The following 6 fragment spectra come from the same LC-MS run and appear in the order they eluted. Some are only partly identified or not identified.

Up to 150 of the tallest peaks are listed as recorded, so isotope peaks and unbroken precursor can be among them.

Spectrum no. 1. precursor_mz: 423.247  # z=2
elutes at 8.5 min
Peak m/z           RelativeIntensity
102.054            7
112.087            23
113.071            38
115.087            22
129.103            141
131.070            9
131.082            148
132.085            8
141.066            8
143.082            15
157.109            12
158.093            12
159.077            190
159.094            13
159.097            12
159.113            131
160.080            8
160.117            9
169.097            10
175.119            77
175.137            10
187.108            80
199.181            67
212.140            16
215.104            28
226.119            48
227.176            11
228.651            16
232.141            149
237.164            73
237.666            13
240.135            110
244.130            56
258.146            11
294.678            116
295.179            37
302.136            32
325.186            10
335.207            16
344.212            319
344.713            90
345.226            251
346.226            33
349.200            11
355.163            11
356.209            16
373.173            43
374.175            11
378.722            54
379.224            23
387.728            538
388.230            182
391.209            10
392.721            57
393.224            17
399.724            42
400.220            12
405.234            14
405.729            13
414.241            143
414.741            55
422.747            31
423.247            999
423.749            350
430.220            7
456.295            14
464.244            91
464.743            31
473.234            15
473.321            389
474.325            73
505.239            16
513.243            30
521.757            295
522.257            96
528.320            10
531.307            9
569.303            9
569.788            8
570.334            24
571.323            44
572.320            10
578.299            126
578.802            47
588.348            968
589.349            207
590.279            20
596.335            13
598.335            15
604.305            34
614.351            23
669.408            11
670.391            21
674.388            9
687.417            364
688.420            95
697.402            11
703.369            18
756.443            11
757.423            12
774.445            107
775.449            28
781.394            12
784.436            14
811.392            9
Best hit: SVADLKGR
Chance of being right: 45%
Other possibilities: anything else 55%
Neutral mass: 844.479 Da
Annotation: y1 = 175.12 | y2 = 232.14 | y4 = 473.32 | y4++ = 237.16 | y5 = 588.35 | y5++ = 294.68 | b2 = 187.11 | b3 = 258.15 | b4 = 373.17 | b6 = 614.35 | y1-H2O = 157.11 | y1-NH3 = 158.09 | y4-NH3 = 456.30 | y4-NH3++ = 228.65 | y5-H2O = 570.33 | y5-NH3 = 571.32 | b2-H2O = 169.10 | b3-H2O = 240.14 | b4-H2O = 355.16 | a2 = 159.11 | p-H2O++ = 414.24 | p++ = 423.25 | Imm-R-NH3 = 112.09 | a2 isotope = 160.12 | y4++ isotope = 237.67 | y5++ isotope = 295.18 | b4 isotope = 374.18 | p-H2O++ isotope = 414.74 | p++ isotope = 423.75 | y4 isotope = 474.33 | y5 isotope = 589.35

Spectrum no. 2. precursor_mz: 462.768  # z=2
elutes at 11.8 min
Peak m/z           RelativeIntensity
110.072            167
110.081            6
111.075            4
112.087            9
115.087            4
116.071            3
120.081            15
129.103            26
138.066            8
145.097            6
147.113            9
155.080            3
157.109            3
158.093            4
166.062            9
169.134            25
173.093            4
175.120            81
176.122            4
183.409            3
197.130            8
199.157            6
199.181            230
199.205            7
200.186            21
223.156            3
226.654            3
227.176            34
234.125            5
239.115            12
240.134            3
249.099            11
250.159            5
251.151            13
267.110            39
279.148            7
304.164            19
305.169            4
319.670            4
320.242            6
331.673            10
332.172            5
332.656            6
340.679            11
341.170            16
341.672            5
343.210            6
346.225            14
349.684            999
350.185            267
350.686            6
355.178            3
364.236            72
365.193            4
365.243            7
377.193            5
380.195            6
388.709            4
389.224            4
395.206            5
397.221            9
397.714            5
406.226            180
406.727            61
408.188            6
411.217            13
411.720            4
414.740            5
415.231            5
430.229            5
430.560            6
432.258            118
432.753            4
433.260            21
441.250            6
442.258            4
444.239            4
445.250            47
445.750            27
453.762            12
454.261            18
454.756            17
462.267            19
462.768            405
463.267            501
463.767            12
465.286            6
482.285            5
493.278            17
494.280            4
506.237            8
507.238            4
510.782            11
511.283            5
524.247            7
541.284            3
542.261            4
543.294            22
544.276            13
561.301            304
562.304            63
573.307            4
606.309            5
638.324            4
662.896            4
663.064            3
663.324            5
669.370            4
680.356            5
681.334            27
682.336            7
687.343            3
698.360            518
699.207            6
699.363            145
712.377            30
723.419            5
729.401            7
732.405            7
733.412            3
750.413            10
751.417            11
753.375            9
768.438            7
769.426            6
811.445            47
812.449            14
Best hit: IHLAEVSR
Chance of being right: 40%
Other possibilities: IHLEAVSR 5%; anything else 55%
The order of two neighbouring residues is in doubt.
Neutral mass: 923.521 Da
Annotation (first sequence): y1 = 175.12 | y5 = 561.30 | y7 = 811.45 | y7++ = 406.23 | b2 = 251.15 | b3 = 364.24 | b7 = 750.41 | y1-H2O = 157.11 | y1-NH3 = 158.09 | y3-H2O = 343.21 | y5-H2O = 543.29 | y5-NH3 = 544.28 | y7-H2O++ = 397.22 | y7-NH3++ = 397.71 | b3-H2O = 346.23 | b7-H2O = 732.41 | a2 = 223.16 | p-H2O++ = 453.76 | p++ = 462.77 | Imm-H = 110.07 | Imm-R-NH3 = 112.09 | Imm-H isotope = 111.08 | y1 isotope = 176.12 | y7++ isotope = 406.73 | y5 isotope = 562.30 | b7-H2O isotope = 733.41 | y7 isotope = 812.45

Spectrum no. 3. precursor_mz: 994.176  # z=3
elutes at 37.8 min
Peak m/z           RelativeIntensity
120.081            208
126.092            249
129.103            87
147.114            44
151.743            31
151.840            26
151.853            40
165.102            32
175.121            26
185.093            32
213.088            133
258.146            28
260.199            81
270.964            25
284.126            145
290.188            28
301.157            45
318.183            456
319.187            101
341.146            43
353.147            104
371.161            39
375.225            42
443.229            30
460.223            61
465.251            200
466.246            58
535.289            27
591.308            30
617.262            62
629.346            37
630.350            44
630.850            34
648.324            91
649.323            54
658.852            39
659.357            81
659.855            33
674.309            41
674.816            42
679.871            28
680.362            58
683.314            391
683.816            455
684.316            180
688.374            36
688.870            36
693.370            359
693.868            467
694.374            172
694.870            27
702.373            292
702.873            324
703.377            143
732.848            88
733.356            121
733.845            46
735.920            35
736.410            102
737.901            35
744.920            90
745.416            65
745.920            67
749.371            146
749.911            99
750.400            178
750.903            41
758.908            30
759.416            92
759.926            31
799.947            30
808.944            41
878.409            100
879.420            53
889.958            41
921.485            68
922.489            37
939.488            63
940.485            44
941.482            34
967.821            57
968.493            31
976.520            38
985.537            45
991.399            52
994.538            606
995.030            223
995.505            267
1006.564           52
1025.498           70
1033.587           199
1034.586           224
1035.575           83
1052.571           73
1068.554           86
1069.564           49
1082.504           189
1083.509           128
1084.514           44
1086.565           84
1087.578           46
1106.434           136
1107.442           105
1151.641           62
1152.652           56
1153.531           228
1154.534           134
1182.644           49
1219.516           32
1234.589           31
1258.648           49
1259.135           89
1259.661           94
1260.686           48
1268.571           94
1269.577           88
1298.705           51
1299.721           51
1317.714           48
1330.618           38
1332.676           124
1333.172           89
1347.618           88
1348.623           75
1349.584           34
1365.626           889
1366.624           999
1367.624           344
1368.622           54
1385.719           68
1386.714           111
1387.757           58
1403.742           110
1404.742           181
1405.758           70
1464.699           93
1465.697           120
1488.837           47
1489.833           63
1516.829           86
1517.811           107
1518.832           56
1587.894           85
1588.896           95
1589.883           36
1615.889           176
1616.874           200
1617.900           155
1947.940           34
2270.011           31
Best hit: FK[+42.0106]FPIRTTPEGSIVPDAGFETGTDDLK
Chance of being right: 98%
Other possibilities: n/a
Calculated mass: 2979.4866 Da
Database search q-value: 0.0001
Protein: Dissimilatory adenylylsulfate reductase beta subunit (SAMN02745219_03057, A0A1M6L4Y0)
Position in protein: 100-126
Neutral mass: 2979.506 Da
Residues whose order the peaks leave open: F1-K2, P4-T8, P9-E10, G18-F19, T23-D24
Annotation: y1 = 147.11 | y2 = 260.20 | y3 = 375.23 | y5 = 591.31 | y6 = 648.32 | y7 = 749.37 | y8 = 878.41 | y10 = 1082.50 | y11 = 1153.53 | y12 = 1268.57 | y13 = 1365.63 | y13++ = 683.31 | y14 = 1464.70 | y14++ = 732.85 | y19 = 1947.94 | y24++ = 1258.65 | b2 = 318.18 | b3 = 465.25 | b8 = 1033.59 | b10++ = 630.35 | b11++ = 658.85 | b12 = 1403.74 | b12++ = 702.37 | b13 = 1516.83 | b13++ = 758.91 | b14 = 1615.89 | y1-H2O = 129.10 | y13-H2O = 1347.62 | y13-H2O++ = 674.31 | b2-NH3 = 301.16 | b11-H2O = 1298.71 | b12-H2O = 1385.72 | b12-NH3 = 1386.71 | b12-H2O++ = 693.37 | b12-NH3++ = 693.87 | b13-H2O++ = 749.91 | b13-NH3++ = 750.40 | b14-NH3++ = 799.95 | a2 = 290.19 | a13 = 1488.84 | a14 = 1587.89 | int PD-CO = 185.09 | int PD = 213.09 | int GSI = 258.15 | int PEG = 284.13 | int PDAG = 341.15 | int PEGS = 371.16 | int PDAGFE = 617.26 | Imm-F = 120.08 | Imm-K(ac)-NH3 = 126.09 | b2 isotope = 319.19 | b10++ isotope = 630.85 | y6 isotope = 649.32 | y13-H2O++ isotope = 674.82 | y13++ isotope = 683.82 | y13++ 2nd isotope = 684.32 | b12-NH3++ isotope = 694.37 | b12-NH3++ 2nd isotope = 694.87 | b12++ isotope = 702.87 | b12++ 2nd isotope = 703.38 | b13-NH3++ isotope = 750.90 | y8 isotope = 879.42 | b8 isotope = 1034.59 | y10 isotope = 1083.51 | y10 2nd isotope = 1084.51 | y11 isotope = 1154.53 | y12 isotope = 1269.58 | y13-H2O isotope = 1348.62 | y13 isotope = 1366.62 | y13 2nd isotope = 1367.62 | y13 3rd isotope = 1368.62 | b12 isotope = 1404.74 | y14 isotope = 1465.70 | a13 isotope = 1489.83 | a14 isotope = 1588.90

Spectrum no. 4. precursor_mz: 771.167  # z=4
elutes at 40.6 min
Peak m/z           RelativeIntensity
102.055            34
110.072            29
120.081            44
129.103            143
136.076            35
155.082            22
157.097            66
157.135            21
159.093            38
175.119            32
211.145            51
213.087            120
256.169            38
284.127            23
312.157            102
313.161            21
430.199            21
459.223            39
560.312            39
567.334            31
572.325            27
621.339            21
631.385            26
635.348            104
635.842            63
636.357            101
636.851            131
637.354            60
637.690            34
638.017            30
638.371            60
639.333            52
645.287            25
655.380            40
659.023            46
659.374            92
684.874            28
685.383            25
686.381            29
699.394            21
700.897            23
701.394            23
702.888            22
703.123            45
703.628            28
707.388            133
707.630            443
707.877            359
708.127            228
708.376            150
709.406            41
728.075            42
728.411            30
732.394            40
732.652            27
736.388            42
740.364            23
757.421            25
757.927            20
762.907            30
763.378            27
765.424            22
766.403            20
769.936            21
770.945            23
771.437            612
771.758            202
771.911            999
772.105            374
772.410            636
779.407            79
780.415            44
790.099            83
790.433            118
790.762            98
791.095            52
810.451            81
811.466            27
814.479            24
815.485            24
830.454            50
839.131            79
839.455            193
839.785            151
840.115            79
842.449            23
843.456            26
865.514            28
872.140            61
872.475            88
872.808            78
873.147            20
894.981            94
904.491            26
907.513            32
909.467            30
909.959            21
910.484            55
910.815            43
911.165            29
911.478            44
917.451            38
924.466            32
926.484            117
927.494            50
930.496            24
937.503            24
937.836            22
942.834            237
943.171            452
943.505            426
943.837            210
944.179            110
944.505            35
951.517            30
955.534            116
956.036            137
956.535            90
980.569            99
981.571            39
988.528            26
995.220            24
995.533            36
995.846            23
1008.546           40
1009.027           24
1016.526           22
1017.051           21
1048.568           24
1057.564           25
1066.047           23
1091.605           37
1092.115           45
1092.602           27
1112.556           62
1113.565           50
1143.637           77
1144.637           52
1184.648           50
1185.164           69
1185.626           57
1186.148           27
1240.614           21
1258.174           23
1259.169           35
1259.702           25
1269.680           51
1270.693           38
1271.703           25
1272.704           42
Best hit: unknown
Neutral mass: 3080.639 Da

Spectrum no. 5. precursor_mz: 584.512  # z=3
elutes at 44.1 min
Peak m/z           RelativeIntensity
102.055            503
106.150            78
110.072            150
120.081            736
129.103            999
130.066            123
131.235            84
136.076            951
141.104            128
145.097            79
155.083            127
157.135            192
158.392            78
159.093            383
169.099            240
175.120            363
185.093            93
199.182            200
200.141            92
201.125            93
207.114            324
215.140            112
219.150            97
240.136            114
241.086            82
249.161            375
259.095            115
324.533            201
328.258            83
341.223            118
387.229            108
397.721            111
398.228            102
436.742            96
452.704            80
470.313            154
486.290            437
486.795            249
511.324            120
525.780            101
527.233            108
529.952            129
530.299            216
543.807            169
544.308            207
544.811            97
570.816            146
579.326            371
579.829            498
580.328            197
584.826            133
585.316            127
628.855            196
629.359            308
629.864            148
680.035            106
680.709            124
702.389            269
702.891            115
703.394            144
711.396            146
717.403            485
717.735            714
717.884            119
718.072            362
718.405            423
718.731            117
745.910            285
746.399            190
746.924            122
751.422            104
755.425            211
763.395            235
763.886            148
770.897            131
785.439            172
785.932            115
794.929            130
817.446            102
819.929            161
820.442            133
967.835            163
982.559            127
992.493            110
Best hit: none found
Neutral mass: 1750.514 Da

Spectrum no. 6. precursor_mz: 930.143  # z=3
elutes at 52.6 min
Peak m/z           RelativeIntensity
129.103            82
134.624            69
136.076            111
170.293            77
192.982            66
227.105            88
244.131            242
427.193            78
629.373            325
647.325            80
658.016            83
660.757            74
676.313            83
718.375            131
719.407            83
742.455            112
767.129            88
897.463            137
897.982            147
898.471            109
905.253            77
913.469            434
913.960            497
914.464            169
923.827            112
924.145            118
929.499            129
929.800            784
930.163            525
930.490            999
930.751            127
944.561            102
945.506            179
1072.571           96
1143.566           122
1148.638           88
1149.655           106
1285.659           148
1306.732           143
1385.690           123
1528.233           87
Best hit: unidentified
Neutral mass: 2787.407 Da

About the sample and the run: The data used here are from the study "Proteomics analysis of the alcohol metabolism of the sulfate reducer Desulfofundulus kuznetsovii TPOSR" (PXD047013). Material from Desulfofundulus sp. TPOSR was analysed. Sample conditions: strain: TPOSR (DSM 110707); genome: GCF_011393055.1; material: cells; treatment: lactate (20 mM) as electron donor; time: mid-exponential phase. Proteins were proteolysed with trypsin. Spectra were acquired by HCD fragmentation; the instrument was Orbitrap Exploris 480.